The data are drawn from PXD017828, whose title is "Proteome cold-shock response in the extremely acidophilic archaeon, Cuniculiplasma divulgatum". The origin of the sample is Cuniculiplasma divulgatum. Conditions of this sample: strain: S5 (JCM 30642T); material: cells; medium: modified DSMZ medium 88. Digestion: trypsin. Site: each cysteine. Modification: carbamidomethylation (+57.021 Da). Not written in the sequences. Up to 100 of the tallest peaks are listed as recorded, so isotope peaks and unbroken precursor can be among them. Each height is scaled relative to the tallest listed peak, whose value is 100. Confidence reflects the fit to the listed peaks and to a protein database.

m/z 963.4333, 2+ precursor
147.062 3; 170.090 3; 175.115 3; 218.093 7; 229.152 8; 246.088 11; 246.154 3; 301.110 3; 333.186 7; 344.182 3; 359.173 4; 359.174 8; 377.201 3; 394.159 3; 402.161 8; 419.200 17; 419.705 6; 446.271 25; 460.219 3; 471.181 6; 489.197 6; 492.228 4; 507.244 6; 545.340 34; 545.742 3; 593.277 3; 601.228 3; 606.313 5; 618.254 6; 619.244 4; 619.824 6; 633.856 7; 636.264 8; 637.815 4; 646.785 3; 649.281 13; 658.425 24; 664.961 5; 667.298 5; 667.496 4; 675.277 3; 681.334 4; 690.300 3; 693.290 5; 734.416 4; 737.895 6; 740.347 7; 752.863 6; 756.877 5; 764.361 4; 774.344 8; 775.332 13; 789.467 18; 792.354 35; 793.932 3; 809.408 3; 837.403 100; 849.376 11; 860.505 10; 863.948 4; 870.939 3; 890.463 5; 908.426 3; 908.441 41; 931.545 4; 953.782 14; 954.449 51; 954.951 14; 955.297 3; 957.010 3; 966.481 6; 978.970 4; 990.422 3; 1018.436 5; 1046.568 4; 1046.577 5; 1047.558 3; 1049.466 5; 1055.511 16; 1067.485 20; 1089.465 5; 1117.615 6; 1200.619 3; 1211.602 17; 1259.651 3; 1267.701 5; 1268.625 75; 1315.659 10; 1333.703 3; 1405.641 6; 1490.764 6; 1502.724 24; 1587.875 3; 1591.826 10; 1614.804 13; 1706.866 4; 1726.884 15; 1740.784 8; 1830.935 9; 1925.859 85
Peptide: no peptide assigned